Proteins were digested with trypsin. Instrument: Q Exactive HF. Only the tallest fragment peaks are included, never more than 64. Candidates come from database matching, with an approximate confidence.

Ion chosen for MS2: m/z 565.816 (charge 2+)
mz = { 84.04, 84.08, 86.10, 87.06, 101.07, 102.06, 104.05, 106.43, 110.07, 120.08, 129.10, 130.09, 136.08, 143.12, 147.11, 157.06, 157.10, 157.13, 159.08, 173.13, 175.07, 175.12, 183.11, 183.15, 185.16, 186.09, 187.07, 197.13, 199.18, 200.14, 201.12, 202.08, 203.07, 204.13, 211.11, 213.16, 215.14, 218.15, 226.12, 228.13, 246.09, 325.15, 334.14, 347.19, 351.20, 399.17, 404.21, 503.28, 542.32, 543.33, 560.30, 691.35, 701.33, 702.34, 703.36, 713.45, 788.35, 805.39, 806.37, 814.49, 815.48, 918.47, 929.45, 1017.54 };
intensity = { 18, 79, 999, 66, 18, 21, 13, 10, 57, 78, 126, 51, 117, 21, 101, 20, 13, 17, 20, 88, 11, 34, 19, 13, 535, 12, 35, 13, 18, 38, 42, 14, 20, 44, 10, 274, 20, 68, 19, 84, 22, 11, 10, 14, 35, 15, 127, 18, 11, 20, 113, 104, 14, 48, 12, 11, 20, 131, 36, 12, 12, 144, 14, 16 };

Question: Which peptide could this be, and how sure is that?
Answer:
1) IVINMGVGEAK	0.99

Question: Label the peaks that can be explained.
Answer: y1 147.11, y2 218.15, y3 347.19, y4 404.21, y5 503.28, y6 560.30, y7 691.35, y8 805.39, y9 918.47, y10 1017.54, b2 213.16, y1-H2O 129.10, y1-NH3 130.09, y2-H2O 200.14, y2-NH3 201.12, a2 185.16, GV internal 157.10, GE-CO internal 159.08, GE internal 187.07, IN internal 228.13, NM internal 246.09, imm. E-H2O 84.04, imm. K-NH3 84.08, imm. L/I 86.10, imm. N 87.06, imm. E 102.06, imm. M 104.05

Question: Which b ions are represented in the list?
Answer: b2.

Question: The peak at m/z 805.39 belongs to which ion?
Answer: m/z 805.39 represents y8, namely the last 8 residues (NMGVGEAK), charge 1+.

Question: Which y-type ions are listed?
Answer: y1, y2, y3, y4, y5, y6, y7, y8, y9 and y10.